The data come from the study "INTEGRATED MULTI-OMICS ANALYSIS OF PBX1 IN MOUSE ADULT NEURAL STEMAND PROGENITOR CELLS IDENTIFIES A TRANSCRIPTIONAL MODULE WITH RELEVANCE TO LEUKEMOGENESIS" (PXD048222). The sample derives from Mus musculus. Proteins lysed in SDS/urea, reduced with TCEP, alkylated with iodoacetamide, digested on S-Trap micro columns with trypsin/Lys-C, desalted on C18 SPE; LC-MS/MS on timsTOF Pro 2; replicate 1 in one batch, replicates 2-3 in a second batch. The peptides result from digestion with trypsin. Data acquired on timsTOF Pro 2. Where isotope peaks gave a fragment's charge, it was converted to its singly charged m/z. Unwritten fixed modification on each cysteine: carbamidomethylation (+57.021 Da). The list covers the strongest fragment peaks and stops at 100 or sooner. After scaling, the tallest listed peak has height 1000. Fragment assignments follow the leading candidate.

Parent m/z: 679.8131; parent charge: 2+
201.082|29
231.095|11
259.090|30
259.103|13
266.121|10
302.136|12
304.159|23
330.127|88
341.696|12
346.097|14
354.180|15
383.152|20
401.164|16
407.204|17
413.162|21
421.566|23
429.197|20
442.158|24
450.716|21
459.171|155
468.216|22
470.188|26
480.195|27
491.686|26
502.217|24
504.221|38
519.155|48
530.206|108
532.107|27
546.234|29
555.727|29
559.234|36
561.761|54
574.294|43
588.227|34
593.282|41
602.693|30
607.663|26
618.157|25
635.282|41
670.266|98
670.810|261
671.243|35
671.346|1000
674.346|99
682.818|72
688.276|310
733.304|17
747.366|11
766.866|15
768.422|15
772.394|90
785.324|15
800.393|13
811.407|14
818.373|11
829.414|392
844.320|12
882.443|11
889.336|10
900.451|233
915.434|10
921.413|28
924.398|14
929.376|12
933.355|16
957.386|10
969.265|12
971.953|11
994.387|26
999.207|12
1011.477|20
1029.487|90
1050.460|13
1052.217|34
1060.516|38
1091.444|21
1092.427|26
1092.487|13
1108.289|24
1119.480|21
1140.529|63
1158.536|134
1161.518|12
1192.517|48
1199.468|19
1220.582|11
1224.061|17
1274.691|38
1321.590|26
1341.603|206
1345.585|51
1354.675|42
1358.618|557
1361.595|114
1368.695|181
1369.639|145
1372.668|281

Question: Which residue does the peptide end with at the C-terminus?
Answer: Arginine, written R.

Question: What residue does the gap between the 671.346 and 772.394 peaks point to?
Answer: The residue matching the gap of 101.048 is threonine (T), residue mass 101.048.

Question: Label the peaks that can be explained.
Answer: 231.095 -> internal-EE-28 | 259.090 -> internal-EE | 302.136 -> a3 | 304.159 -> y2 | 330.127 -> b3 | 459.171 -> b4 | 530.206 -> b5 | 574.294 -> y6 | 635.282 -> y13-18(2+) | 670.266 -> b7-18 | 670.810 -> parent-18(2+) | 671.346 -> y7 | 688.276 -> b7 | 772.394 -> y8 | 785.324 -> b8 | 811.407 -> y9-18 | 829.414 -> y9 | 882.443 -> y10-18 | 900.451 -> y10 | 1011.477 -> y11-18 | 1029.487 -> y11 | 1140.529 -> y12-18 | 1158.536 -> y12 | 1358.618 -> parent

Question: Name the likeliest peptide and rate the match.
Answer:
1) AEEEAGTPGGGVER, firm, 99%